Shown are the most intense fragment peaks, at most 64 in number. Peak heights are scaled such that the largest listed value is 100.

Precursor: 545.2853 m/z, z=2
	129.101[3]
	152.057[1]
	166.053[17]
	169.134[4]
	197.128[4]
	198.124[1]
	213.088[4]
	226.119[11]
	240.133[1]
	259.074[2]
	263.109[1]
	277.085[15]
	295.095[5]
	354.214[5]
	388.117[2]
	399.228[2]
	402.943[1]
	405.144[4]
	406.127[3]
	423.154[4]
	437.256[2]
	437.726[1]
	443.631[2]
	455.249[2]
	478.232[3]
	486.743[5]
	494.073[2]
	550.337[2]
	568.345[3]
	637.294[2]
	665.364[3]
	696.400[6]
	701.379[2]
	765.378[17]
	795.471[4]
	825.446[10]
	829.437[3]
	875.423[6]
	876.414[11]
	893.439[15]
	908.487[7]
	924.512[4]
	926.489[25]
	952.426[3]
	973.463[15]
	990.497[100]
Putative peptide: VPQKTIQEM[Oxidation] (0.99)
PTMs: oxidation on M9
Elemental formula: C46H80N12O16S
Calculated monoisotopic mass: 1088.5536 Da
Mass error: +2.2 ppm
Assignments:
166.053,y1
169.134,a2
197.128,b2
198.124,int PQ-CO
226.119,int PQ
277.085,y2-H2O
295.095,y2
354.214,int PQK
405.144,y3-H2O
406.127,y3-NH3
423.154,y3
486.743,y8-H2O^2
568.345,int PQKTI
696.400,int PQKTIQ
701.379,y6-CH4SO
765.378,y6
795.471,b7
829.437,y7-CH4SO
875.423,y7-H2O
876.414,y7-NH3
893.439,y7
924.512,b8
926.489,y8-CH4SO
973.463,y8-NH3
990.497,y8

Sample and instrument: The sample under study is from Homo sapiens. The sample: strain: C1R.B*35:01; material: B-lymphoblastoid cells; genotype: transfected with HLA-B*35:01; treatment: uninfected; extract: HLA class I peptides immunopurified with W6/32 antibody; fraction: pool 1. Take into account that no protease digestion was applied to these peptides. Mass spectrometer: Q Exactive.